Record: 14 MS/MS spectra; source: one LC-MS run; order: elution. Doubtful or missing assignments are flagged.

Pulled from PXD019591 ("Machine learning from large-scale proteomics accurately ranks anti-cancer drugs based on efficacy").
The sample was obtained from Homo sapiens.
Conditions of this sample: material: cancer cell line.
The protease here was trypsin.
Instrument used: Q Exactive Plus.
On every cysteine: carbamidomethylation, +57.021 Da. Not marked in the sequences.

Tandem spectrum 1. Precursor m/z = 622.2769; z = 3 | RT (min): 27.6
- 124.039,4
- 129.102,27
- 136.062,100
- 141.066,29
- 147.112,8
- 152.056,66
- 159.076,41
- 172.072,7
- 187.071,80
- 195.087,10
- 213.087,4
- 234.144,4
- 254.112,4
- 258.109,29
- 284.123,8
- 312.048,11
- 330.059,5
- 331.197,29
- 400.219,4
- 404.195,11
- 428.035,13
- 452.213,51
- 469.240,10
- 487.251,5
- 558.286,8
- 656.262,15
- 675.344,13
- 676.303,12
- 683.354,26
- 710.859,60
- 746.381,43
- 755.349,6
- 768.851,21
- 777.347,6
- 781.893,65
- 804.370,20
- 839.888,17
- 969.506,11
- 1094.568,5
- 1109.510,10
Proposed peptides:
1. GEAASAQPLGQGPSSGQS[+79.9663]R (very low, 20%)
2. GEAASAQPLGQGPSS[+79.9663]GQSR (very low, 10%)
3. GEAASAQPLGQGPS[+79.9663]SGQSR (very low, 5%)
Assigned peaks (best match):
- 124.039,4 "?"
- 129.102,27 "?"
- 136.062,100 "?"
- 141.066,29 "?"
- 147.112,8 "?"
- 152.056,66 "?"
- 159.076,41 "a(2)+"
- 172.072,7 "?"
- 187.071,80 "b(2)+"
- 195.087,10 "?"
- 213.087,4 "?"
- 234.144,4 "?"
- 254.112,4 "?"
- 258.109,29 "b(3)+"
- 284.123,8 "?"
- 312.048,11 "?"
- 330.059,5 "?"
- 331.197,29 "?"
- 400.219,4 "?"
- 404.195,11 "?"
- 428.035,13 "?"
- 452.213,51 "?"
- 469.240,10 "?"
- 487.251,5 "?"
- 558.286,8 "?"
- 656.262,15 "?"
- 675.344,13 "?"
- 676.303,12 "?"
- 683.354,26 "?"
- 710.859,60 "?"
- 746.381,43 "?"
- 755.349,6 "?"
- 768.851,21 "y(15)++"
- 777.347,6 "?"
- 781.893,65 "?"
- 804.370,20 "y(16)++"
- 839.888,17 "y(17)++"
- 969.506,11 "?"
- 1094.568,5 "?"
- 1109.510,10 "?"

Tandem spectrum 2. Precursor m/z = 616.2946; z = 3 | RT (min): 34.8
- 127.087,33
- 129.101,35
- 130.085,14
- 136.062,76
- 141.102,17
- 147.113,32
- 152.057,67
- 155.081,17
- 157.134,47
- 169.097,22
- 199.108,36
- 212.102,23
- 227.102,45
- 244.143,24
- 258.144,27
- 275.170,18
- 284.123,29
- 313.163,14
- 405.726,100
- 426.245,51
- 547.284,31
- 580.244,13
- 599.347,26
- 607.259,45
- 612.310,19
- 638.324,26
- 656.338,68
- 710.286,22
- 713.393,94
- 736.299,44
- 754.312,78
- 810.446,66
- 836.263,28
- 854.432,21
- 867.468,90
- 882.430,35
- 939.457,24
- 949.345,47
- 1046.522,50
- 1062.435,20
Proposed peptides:
1. RSS[+79.9663]ITEPEGPGGPNIQK (moderate, 70%)
2. RS[+79.9663]SITEPEGPGGPNIQK (very low, 25%)
Assigned peaks (best match):
- 127.087,33 "GP-CO internal"
- 129.101,35 "y(1)-H2O+"
- 130.085,14 "y(1)-NH3+"
- 136.062,76 "?"
- 141.102,17 "?"
- 147.113,32 "y(1)+"
- 152.057,67 "?"
- 155.081,17 "GP internal"
- 157.134,47 "?"
- 169.097,22 "?"
- 199.108,36 "EP-CO internal"
- 212.102,23 "PN internal"
- 227.102,45 "EP internal"
- 244.143,24 "b(2)+"
- 258.144,27 "y(2)-NH3+"
- 275.170,18 "y(2)+"
- 284.123,29 "PEG internal"
- 313.163,14 "b(3)-H3PO4+"
- 405.726,100 "y(8)++"
- 426.245,51 "b(4)-H3PO4+"
- 547.284,31 "y(11)++"
- 580.244,13 "?"
- 599.347,26 "y(5)+"
- 607.259,45 "b(5)-H2O+"
- 612.310,19 "?"
- 638.324,26 "?"
- 656.338,68 "b(6)-H3PO4+"
- 710.286,22 "?"
- 713.393,94 "y(7)+"
- 736.299,44 "b(6)-H2O+"
- 754.312,78 "b(6)+"
- 810.446,66 "y(8)+"
- 836.263,28 "?"
- 854.432,21 "?"
- 867.468,90 "y(9)+"
- 882.430,35 "b(8)-H3PO4+"
- 939.457,24 "b(9)-H3PO4+"
- 949.345,47 "?"
- 1046.522,50 "?"
- 1062.435,20 "?"

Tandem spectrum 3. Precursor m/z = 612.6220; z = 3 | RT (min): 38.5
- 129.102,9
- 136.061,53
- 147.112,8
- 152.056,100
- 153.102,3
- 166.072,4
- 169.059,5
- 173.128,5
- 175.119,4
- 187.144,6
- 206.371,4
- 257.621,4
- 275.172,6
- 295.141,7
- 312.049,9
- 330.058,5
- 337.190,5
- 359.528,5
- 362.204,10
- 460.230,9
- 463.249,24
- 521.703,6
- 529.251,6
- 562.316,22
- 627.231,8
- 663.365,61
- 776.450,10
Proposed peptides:
1. RSS[+79.9663]FSEGQTLTVTSGAK (low, 45%)
2. RS[+79.9663]SFSEGQTLTVTSGAK (low, 40%)
3. RSSFS[+79.9663]EGQTLTVTSGAK (very low, 10%)
Assigned peaks (best match):
- 129.102,9 "y(1)-H2O+"
- 136.061,53 "?"
- 147.112,8 "y(1)+"
- 152.056,100 "?"
- 153.102,3 "?"
- 166.072,4 "?"
- 169.059,5 "?"
- 173.128,5 "?"
- 175.119,4 "?"
- 187.144,6 "?"
- 206.371,4 "?"
- 257.621,4 "?"
- 275.172,6 "y(3)+"
- 295.141,7 "?"
- 312.049,9 "?"
- 330.058,5 "?"
- 337.190,5 "?"
- 359.528,5 "?"
- 362.204,10 "y(4)+"
- 460.230,9 "b(4)-H3PO4+"
- 463.249,24 "y(5)+"
- 521.703,6 "b(9)-H2O++"
- 529.251,6 "?"
- 562.316,22 "y(6)+"
- 627.231,8 "b(5)-H2O+"
- 663.365,61 "y(7)+"
- 776.450,10 "y(8)+"

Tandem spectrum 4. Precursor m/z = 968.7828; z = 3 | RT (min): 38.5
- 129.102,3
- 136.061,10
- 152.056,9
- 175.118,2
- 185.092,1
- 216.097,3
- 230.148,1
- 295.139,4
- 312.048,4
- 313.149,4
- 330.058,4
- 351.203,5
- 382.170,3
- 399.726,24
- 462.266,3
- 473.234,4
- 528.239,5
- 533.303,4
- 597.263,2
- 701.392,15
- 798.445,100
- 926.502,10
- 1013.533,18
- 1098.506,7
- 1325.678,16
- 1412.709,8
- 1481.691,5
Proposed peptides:
1. TKDQPDGSSLS[+79.9663]PAQSPSQSQPPAASSLR (low, 60%)
2. TKDQPDGSS[+79.9663]LSPAQSPSQSQPPAASSLR (very low, 15%)
3. TKDQPDGS[+79.9663]SLSPAQSPSQSQPPAASSLR (very low, 10%)
Assigned peaks (best match):
- 129.102,3 "?"
- 136.061,10 "?"
- 152.056,9 "?"
- 175.118,2 "y(1)+"
- 185.092,1 "SP internal"
- 216.097,3 "QS internal"
- 230.148,1 "b(2)+"
- 295.139,4 "QSP-H2O internal"
- 312.048,4 "?"
- 313.149,4 "QSP internal"
- 330.058,4 "?"
- 351.203,5 "y(7)++"
- 382.170,3 "?"
- 399.726,24 "y(8)++"
- 462.266,3 "y(4)+"
- 473.234,4 "b(4)+"
- 528.239,5 "PSQSQ internal"
- 533.303,4 "y(5)+"
- 597.263,2 "?"
- 701.392,15 "y(7)+"
- 798.445,100 "y(8)+"
- 926.502,10 "y(9)+"
- 1013.533,18 "y(10)+"
- 1098.506,7 "b(11)-H3PO4+"
- 1325.678,16 "y(13)+"
- 1412.709,8 "y(14)+"
- 1481.691,5 "b(15)-H3PO4+"

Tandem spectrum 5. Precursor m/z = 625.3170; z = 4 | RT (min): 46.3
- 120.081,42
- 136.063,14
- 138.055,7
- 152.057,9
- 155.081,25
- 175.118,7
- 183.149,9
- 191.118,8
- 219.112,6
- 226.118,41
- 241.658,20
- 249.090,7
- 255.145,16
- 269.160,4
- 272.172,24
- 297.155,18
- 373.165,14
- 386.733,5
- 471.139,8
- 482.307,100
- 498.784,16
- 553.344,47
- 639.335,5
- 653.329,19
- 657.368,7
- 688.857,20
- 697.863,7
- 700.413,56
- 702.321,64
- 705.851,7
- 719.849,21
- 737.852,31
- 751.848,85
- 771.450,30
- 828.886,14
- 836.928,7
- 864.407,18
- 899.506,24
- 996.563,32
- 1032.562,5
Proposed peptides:
1. M[+15.9949]RS[+79.9663]PQPARPGSAAVPGAAFAPIPR (very high, 98%)
PTMs: oxidation on M1 and phosphorylation on S3
Precursor error: -1.0 ppm
Explained intensity: 82%
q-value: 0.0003
Assigned peaks:
- 120.081,42 "immonium F"
- 136.063,14 "?"
- 138.055,7 "?"
- 152.057,9 "?"
- 155.081,25 "PG internal"
- 175.118,7 "y(1)+"
- 183.149,9 "?"
- 191.118,8 "AF-CO internal"
- 219.112,6 "AF internal"
- 226.118,41 "PQ internal"
- 241.658,20 "y(4)++"
- 249.090,7 "?"
- 255.145,16 "y(2)-NH3+"
- 269.160,4 "?"
- 272.172,24 "y(2)+"
- 297.155,18 "QPA internal"
- 373.165,14 "b(9)+++"
- 386.733,5 "?"
- 471.139,8 "b(3)+"
- 482.307,100 "y(4)+"
- 498.784,16 "y(10)++"
- 553.344,47 "y(5)+"
- 639.335,5 "?"
- 653.329,19 "b(13)-H3PO4++"
- 657.368,7 "?"
- 688.857,20 "?"
- 697.863,7 "?"
- 700.413,56 "y(6)+"
- 702.321,64 "b(13)++"
- 705.851,7 "?"
- 719.849,21 "?"
- 737.852,31 "?"
- 751.848,85 "b(14)++"
- 771.450,30 "y(7)+"
- 828.886,14 "b(16)++"
- 836.928,7 "?"
- 864.407,18 "b(17)++"
- 899.506,24 "y(9)+"
- 996.563,32 "y(10)+"
- 1032.562,5 "?"

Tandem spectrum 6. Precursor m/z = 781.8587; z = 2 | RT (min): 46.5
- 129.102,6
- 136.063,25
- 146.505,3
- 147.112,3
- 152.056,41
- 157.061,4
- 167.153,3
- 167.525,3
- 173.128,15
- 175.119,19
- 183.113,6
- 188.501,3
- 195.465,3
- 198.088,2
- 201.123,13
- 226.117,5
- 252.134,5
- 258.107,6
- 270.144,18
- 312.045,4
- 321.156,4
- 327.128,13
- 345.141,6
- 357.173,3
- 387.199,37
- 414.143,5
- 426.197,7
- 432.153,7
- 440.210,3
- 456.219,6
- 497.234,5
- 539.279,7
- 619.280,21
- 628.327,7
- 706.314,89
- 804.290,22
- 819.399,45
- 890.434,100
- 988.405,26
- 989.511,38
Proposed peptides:
1. LSSSTVAISYS[+79.9663]PDR (very high, 99%)
PTMs: phosphorylation on S11
Precursor error: +0.2 ppm
Explained intensity: 73%
Assigned peaks:
- 129.102,6 "?"
- 136.063,25 "?"
- 146.505,3 "?"
- 147.112,3 "?"
- 152.056,41 "?"
- 157.061,4 "?"
- 167.153,3 "?"
- 167.525,3 "?"
- 173.128,15 "a(2)+"
- 175.119,19 "y(1)+"
- 183.113,6 "b(2)-H2O+"
- 188.501,3 "?"
- 195.465,3 "?"
- 198.088,2 "?"
- 201.123,13 "b(2)+"
- 226.117,5 "?"
- 252.134,5 "?"
- 258.107,6 "?"
- 270.144,18 "b(3)-H2O+"
- 312.045,4 "?"
- 321.156,4 "?"
- 327.128,13 "?"
- 345.141,6 "?"
- 357.173,3 "b(4)-H2O+"
- 387.199,37 "y(3)+"
- 414.143,5 "?"
- 426.197,7 "?"
- 432.153,7 "?"
- 440.210,3 "?"
- 456.219,6 "y(4)-H3PO4+"
- 497.234,5 "?"
- 539.279,7 "?"
- 619.280,21 "y(5)-H3PO4+"
- 628.327,7 "b(7)-H2O+"
- 706.314,89 "y(6)-H3PO4+"
- 804.290,22 "y(6)+"
- 819.399,45 "y(7)-H3PO4+"
- 890.434,100 "y(8)-H3PO4+"
- 988.405,26 "y(8)+"
- 989.511,38 "y(9)-H3PO4+"

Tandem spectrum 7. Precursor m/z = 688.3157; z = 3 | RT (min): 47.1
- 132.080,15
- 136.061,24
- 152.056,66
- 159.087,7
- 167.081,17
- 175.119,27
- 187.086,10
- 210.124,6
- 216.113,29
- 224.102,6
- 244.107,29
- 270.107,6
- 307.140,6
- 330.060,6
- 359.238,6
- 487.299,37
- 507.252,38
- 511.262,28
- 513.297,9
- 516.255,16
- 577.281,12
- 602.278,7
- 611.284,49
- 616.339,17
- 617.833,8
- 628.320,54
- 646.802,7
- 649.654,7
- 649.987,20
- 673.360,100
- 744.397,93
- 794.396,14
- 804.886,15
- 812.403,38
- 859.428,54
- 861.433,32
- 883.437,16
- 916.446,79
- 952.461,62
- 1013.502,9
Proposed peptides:
1. GWLRDPSAS[+79.9663]PGDAGEQAIR (very high, 99%)
PTMs: phosphorylation on S9
Precursor error: -0.8 ppm
Explained intensity: 77%
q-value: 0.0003
Assigned peaks:
- 132.080,15 "?"
- 136.061,24 "?"
- 152.056,66 "?"
- 159.087,7 "?"
- 167.081,17 "?"
- 175.119,27 "y(1)+"
- 187.086,10 "?"
- 210.124,6 "?"
- 216.113,29 "a(2)+"
- 224.102,6 "?"
- 244.107,29 "b(2)+"
- 270.107,6 "PGD internal"
- 307.140,6 "?"
- 330.060,6 "?"
- 359.238,6 "y(3)+"
- 487.299,37 "y(4)+"
- 507.252,38 "y(10)++"
- 511.262,28 "?"
- 513.297,9 "b(4)+"
- 516.255,16 "?"
- 577.281,12 "y(12)-H3PO4++"
- 602.278,7 "?"
- 611.284,49 "b(5)-NH3+"
- 616.339,17 "y(5)+"
- 617.833,8 "?"
- 628.320,54 "b(5)+"
- 646.802,7 "b(13)-H3PO4++"
- 649.654,7 "?"
- 649.987,20 "?"
- 673.360,100 "y(6)+"
- 744.397,93 "y(7)+"
- 794.396,14 "b(7)-H2O+"
- 804.886,15 "y(16)-H3PO4++"
- 812.403,38 "b(7)+"
- 859.428,54 "y(8)+"
- 861.433,32 "y(17)-H3PO4++"
- 883.437,16 "b(8)+"
- 916.446,79 "y(9)+"
- 952.461,62 "b(9)-H3PO4+"
- 1013.502,9 "y(10)+"

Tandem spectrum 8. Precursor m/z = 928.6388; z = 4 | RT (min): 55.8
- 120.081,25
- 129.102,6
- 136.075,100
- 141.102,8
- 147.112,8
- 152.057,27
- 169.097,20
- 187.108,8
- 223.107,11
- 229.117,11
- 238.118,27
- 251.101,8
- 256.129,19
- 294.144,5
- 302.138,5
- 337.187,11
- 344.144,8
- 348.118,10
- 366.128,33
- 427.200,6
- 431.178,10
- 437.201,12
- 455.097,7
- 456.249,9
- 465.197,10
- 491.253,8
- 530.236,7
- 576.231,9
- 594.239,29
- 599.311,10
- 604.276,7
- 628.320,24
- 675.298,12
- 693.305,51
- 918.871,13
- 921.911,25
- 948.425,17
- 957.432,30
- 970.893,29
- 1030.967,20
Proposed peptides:
1. YSDVEVPASVTGYSFASDGDSGTCS[+79.9663]PLRHS[+79.9663]FQK (low, 40%)
2. YSDVEVPASVTGYSFASDGDS[+79.9663]GTCSPLRHS[+79.9663]FQK (very low, 15%)
3. YSDVEVPASVTGYSFASDGDS[+79.9663]GTCS[+79.9663]PLRHSFQK (very low, 10%)
4. YSDVEVPASVTGYSFAS[+79.9663]DGDSGTCSPLRHS[+79.9663]FQK (very low, 5%)
Assigned peaks (best match):
- 120.081,25 "immonium F"
- 129.102,6 "y(1)-H2O+"
- 136.075,100 "immonium Y"
- 141.102,8 "PA-CO internal"
- 147.112,8 "y(1)+"
- 152.057,27 "?"
- 169.097,20 "PA internal"
- 187.108,8 "SV internal"
- 223.107,11 "a(2)+"
- 229.117,11 "VE internal"
- 238.118,27 "PAS-H2O internal"
- 251.101,8 "b(2)+"
- 256.129,19 "PAS internal"
- 294.144,5 "?"
- 302.138,5 "?"
- 337.187,11 "?"
- 344.144,8 "DVE internal"
- 348.118,10 "b(3)-H2O+"
- 366.128,33 "b(3)+"
- 427.200,6 "?"
- 431.178,10 "SDVE internal"
- 437.201,12 "a(4)+"
- 455.097,7 "?"
- 456.249,9 "?"
- 465.197,10 "b(4)+"
- 491.253,8 "?"
- 530.236,7 "?"
- 576.231,9 "b(5)-H2O+"
- 594.239,29 "b(5)+"
- 599.311,10 "?"
- 604.276,7 "?"
- 628.320,24 "y(5)-H3PO4+"
- 675.298,12 "b(6)-H2O+"
- 693.305,51 "b(6)+"
- 918.871,13 "?"
- 921.911,25 "?"
- 948.425,17 "b(9)+"
- 957.432,30 "?"
- 970.893,29 "y(17)-H3PO4++"
- 1030.967,20 "?"

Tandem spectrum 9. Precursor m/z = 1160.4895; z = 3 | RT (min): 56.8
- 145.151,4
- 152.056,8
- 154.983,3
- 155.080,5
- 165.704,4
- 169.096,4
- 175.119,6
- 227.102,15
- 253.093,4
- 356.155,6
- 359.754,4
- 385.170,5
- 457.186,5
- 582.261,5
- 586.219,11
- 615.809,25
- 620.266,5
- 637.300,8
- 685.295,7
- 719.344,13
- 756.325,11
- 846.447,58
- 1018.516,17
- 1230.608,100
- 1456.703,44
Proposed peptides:
1. DHGFEVASTS[+79.9663]PEDESPGSNPEPDATPFQEGLR (low, 50%)
2. DHGFEVASTSPEDES[+79.9663]PGSNPEPDATPFQEGLR (very low, 20%)
3. DHGFEVAS[+79.9663]TSPEDESPGSNPEPDATPFQEGLR (very low, 10%)
4. DHGFEVAST[+79.9663]SPEDESPGSNPEPDATPFQEGLR (very low, 5%)
Assigned peaks (best match):
- 145.151,4 "?"
- 152.056,8 "?"
- 154.983,3 "?"
- 155.080,5 "PG internal"
- 165.704,4 "?"
- 169.096,4 "?"
- 175.119,6 "y(1)+"
- 227.102,15 "PE internal"
- 253.093,4 "b(2)+"
- 356.155,6 "PGSN internal"
- 359.754,4 "?"
- 385.170,5 "PDAT internal"
- 457.186,5 "b(4)+"
- 582.261,5 "?"
- 586.219,11 "b(5)+"
- 615.809,25 "y(11)++"
- 620.266,5 "b(12)-H3PO4++"
- 637.300,8 "?"
- 685.295,7 "b(6)+"
- 719.344,13 "?"
- 756.325,11 "b(7)+"
- 846.447,58 "y(7)+"
- 1018.516,17 "?"
- 1230.608,100 "y(11)+"
- 1456.703,44 "y(13)+"

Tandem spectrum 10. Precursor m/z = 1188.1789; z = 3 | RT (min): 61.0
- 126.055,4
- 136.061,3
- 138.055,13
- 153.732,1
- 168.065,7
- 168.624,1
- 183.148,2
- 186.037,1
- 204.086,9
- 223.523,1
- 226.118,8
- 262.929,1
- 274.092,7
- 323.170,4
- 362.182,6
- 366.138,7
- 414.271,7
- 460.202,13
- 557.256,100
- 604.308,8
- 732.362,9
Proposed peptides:
1. [-17.0265]-QLHLEGAS[+79.9663]LELSDDDTESKTSDVNETQPPQSE (very low, 10%)
2. [-17.0265]-QLHLEGASLELSDDDTESKTS[+79.9663]DVNETQPPQSE (very low, 10%)
3. [-17.0265]-QLHLEGASLELSDDDTES[+79.9663]KTSDVNETQPPQSE (very low, 10%)
4. [-17.0265]-QLHLEGASLELS[+79.9663]DDDTESKTSDVNETQPPQSE (very low, 10%)
Assigned peaks (best match):
- 126.055,4 "?"
- 136.061,3 "?"
- 138.055,13 "?"
- 153.732,1 "?"
- 168.065,7 "?"
- 168.624,1 "?"
- 183.148,2 "?"
- 186.037,1 "?"
- 204.086,9 "?"
- 223.523,1 "?"
- 226.118,8 "QP internal"
- 262.929,1 "?"
- 274.092,7 "?"
- 323.170,4 "QPP internal"
- 362.182,6 "b(3)+"
- 366.138,7 "?"
- 414.271,7 "?"
- 460.202,13 "y(4)+"
- 557.256,100 "y(5)+"
- 604.308,8 "b(5)+"
- 732.362,9 "b(7)+"

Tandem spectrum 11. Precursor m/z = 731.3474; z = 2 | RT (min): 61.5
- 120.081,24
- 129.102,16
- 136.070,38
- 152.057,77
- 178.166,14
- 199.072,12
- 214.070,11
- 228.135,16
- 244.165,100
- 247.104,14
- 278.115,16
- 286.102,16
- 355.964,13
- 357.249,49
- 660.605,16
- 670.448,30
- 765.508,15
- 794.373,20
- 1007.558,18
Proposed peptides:
1. ASSES[+79.9663]SYLSILPK (low, 45%)
2. ASS[+79.9663]ESSYLSILPK (very low, 15%)
3. ASSESS[+79.9663]YLSILPK (very low, 15%)
4. AS[+79.9663]SESSYLSILPK (very low, 10%)
Assigned peaks (best match):
- 120.081,24 "?"
- 129.102,16 "y(1)-H2O+"
- 136.070,38 "?"
- 152.057,77 "?"
- 178.166,14 "?"
- 199.072,12 "?"
- 214.070,11 "?"
- 228.135,16 "?"
- 244.165,100 "y(2)+"
- 247.104,14 "?"
- 278.115,16 "?"
- 286.102,16 "?"
- 355.964,13 "?"
- 357.249,49 "y(3)+"
- 660.605,16 "?"
- 670.448,30 "y(6)+"
- 765.508,15 "?"
- 794.373,20 "?"
- 1007.558,18 "?"

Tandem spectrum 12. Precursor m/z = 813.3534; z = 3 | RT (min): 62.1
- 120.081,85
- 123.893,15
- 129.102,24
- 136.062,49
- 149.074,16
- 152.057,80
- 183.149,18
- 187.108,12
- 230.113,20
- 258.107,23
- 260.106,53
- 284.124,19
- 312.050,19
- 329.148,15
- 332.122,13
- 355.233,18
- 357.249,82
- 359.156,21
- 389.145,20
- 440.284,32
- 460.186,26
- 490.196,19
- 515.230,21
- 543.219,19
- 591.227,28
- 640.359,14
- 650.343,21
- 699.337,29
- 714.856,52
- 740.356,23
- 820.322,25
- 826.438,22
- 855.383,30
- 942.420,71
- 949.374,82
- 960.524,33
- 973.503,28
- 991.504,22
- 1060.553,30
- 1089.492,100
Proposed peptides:
1. MQEAMTQEVSDVFSDTTT[+79.9663]PIK (high, 95%)
PTMs: phosphorylation on T18
Precursor error: -1.9 ppm
Explained intensity: 61%
Assigned peaks:
- 120.081,85 "immonium F"
- 123.893,15 "?"
- 129.102,24 "y(1)-H2O+"
- 136.062,49 "?"
- 149.074,16 "?"
- 152.057,80 "?"
- 183.149,18 "?"
- 187.108,12 "VS internal"
- 230.113,20 "TQ internal"
- 258.107,23 "QE internal"
- 260.106,53 "b(2)+"
- 284.124,19 "?"
- 312.050,19 "?"
- 329.148,15 "QEA internal"
- 332.122,13 "?"
- 355.233,18 "?"
- 357.249,82 "y(3)+"
- 359.156,21 "TQE internal"
- 389.145,20 "b(3)+"
- 440.284,32 "y(4)-H3PO4+"
- 460.186,26 "b(4)+"
- 490.196,19 "MTQE internal"
- 515.230,21 "?"
- 543.219,19 "?"
- 591.227,28 "b(5)+"
- 640.359,14 "?"
- 650.343,21 "?"
- 699.337,29 "?"
- 714.856,52 "?"
- 740.356,23 "y(6)+"
- 820.322,25 "b(7)+"
- 826.438,22 "?"
- 855.383,30 "y(7)+"
- 942.420,71 "y(8)+"
- 949.374,82 "b(8)+"
- 960.524,33 "?"
- 973.503,28 "?"
- 991.504,22 "y(9)-H3PO4+"
- 1060.553,30 "?"
- 1089.492,100 "y(9)+"

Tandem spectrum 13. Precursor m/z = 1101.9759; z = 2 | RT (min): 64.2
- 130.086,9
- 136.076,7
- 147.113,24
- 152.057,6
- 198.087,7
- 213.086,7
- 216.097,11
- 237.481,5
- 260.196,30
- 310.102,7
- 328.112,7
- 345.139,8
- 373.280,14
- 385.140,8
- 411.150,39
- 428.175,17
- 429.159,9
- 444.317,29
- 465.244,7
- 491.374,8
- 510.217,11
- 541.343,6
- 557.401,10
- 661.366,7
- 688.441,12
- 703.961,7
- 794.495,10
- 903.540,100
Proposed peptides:
1. QSETVDQNSDS[+79.9663]DEMLAILK (low, 45%)
2. QSETVDQNS[+79.9663]DSDEMLAILK (low, 40%)
Assigned peaks (best match):
- 130.086,9 "y(1)-NH3+"
- 136.076,7 "?"
- 147.113,24 "y(1)+"
- 152.057,6 "?"
- 198.087,7 "b(2)-H2O+"
- 213.086,7 "?"
- 216.097,11 "b(2)+"
- 237.481,5 "?"
- 260.196,30 "y(2)+"
- 310.102,7 "?"
- 328.112,7 "b(3)-NH3+"
- 345.139,8 "b(3)+"
- 373.280,14 "y(3)+"
- 385.140,8 "?"
- 411.150,39 "?"
- 428.175,17 "b(4)-H2O+"
- 429.159,9 "b(4)-NH3+"
- 444.317,29 "y(4)+"
- 465.244,7 "?"
- 491.374,8 "?"
- 510.217,11 "?"
- 541.343,6 "?"
- 557.401,10 "y(5)+"
- 661.366,7 "?"
- 688.441,12 "y(6)+"
- 703.961,7 "?"
- 794.495,10 "?"
- 903.540,100 "?"

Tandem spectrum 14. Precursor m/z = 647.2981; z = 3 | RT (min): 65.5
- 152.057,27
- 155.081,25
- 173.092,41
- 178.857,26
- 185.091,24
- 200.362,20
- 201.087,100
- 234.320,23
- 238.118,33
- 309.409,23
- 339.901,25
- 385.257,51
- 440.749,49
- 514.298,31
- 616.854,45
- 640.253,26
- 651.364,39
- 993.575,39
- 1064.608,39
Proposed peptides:
1. AEELS[+79.9663]PAALS[+79.9663]PSLEPIR (moderate, 70%)
2. AEELS[+79.9663]PAALSPS[+79.9663]LEPIR (very low, 20%)
Assigned peaks (best match):
- 152.057,27 "?"
- 155.081,25 "?"
- 173.092,41 "a(2)+"
- 178.857,26 "?"
- 185.091,24 "PS internal"
- 200.362,20 "?"
- 201.087,100 "b(2)+"
- 234.320,23 "?"
- 238.118,33 "?"
- 309.409,23 "?"
- 339.901,25 "?"
- 385.257,51 "y(3)+"
- 440.749,49 "y(8)-H3PO4++"
- 514.298,31 "y(4)+"
- 616.854,45 "y(12)-H3PO4++"
- 640.253,26 "?"
- 651.364,39 "?"
- 993.575,39 "y(9)-H3PO4+"
- 1064.608,39 "y(10)-H3PO4+"